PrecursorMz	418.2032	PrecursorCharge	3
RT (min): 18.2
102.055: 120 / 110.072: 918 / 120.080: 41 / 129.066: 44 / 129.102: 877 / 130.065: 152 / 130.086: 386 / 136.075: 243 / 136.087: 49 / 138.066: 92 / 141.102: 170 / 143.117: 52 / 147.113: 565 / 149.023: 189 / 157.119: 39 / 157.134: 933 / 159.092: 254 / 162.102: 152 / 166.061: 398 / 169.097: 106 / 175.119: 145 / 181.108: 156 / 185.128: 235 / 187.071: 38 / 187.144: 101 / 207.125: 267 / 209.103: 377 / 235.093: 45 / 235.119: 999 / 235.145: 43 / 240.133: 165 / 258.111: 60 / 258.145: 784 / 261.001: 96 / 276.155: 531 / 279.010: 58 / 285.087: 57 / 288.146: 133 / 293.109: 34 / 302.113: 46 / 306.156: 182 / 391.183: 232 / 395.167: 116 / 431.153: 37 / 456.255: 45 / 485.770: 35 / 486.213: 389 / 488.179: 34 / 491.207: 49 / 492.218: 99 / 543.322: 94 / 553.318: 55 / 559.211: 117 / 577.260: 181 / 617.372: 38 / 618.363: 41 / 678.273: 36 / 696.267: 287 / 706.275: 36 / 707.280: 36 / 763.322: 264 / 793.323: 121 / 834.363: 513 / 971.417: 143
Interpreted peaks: 102.055 Imm-E | 110.072 Imm-H | 129.066 int AG | 129.102 y1-H2O+ | 130.086 y1-NH3+ | 141.102 int AP-CO | 147.113 y1+ | 157.134 a2+ | 159.092 Imm-W | 169.097 int AP | 181.108 int HA-CO | 185.128 b2+ | 187.071 int GE | 207.125 int PH-CO | 209.103 int HA | 235.119 int PH | 258.145 y2-H2O+ | 276.155 y2+ | 302.113 int WD | 306.156 int APH | 391.183 y3+ | 395.167 int HAGE | 431.153 int EWD | 486.213 y8++ | 488.179 int GEWD | 492.218 int PHAGE | 577.260 y4+ | 763.322 y6+ | 834.363 y7+ | 971.417 y8+
ID: LAPHAGEWDEK
Estimated probability: 0.99
Modified residues: none
Chemical formula: C56H81N15O18
Theoretical neutral mass: 1251.5884 Da
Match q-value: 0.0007
Observed mass: 1251.588 Da

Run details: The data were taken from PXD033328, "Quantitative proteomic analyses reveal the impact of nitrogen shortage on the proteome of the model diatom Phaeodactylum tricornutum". Sample organism: Phaeodactylum tricornutum. Proteins were cut into peptides with trypsin. The mass spectrometer used was Q Exactive HF, with HCD as the fragmentation method.